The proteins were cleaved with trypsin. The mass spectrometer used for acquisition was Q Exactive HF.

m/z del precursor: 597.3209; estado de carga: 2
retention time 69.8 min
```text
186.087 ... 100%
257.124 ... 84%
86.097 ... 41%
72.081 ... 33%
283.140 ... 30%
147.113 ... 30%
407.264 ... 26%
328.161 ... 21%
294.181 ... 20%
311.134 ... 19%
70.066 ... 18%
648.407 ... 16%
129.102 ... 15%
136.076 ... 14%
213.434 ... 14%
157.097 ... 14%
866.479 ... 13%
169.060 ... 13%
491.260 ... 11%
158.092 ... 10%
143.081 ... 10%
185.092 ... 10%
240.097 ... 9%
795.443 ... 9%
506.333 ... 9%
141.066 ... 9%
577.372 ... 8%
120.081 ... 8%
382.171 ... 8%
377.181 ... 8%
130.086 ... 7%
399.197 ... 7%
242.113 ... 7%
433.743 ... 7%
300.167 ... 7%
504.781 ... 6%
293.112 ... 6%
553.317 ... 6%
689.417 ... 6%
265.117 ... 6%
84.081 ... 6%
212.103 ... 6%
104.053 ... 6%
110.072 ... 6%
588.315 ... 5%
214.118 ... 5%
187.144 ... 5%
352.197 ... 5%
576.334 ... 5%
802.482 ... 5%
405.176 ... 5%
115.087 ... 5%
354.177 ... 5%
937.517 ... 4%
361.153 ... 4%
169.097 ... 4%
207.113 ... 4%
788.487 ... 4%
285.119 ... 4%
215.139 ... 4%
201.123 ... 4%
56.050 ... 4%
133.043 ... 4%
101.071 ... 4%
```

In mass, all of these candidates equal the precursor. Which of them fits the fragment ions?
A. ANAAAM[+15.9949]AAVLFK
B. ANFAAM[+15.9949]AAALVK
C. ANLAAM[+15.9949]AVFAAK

Option A: ANAAAM[+15.9949]AAVLFK. Count the b and y ions that match: 15 for A, 3 for B and 3 for C.

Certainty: 0.99
Peak identities: 72.081 is imm V, 84.081 is imm K-NH3, 86.097 is imm L/I, 104.053 is imm M, 115.087 is int(AA-CO), 120.081 is imm F, 129.102 is y1-H2O, 130.086 is y1-NH3, 143.081 is int(AA), 147.113 is y1, 158.092 is a2, 169.060 is b2-NH3, 186.087 is b2, 214.118 is int(AAA), 240.097 is b3-NH3, 257.124 is b3, 294.181 is y2, 300.167 is a4, 311.134 is b4-NH3, 328.161 is b4, 361.153 is int(AAAM[+15.9949]), 382.171 is b5-NH3, 399.197 is b5, 407.264 is y3, 433.743 is y8(2+), 504.781 is y10(2+), 506.333 is y4, 577.372 is y5, 588.315 is precursor-H2O(2+), 648.407 is y6, 795.443 is y7, 802.482 is y8-CH4SO, 866.479 is y8, 937.517 is y9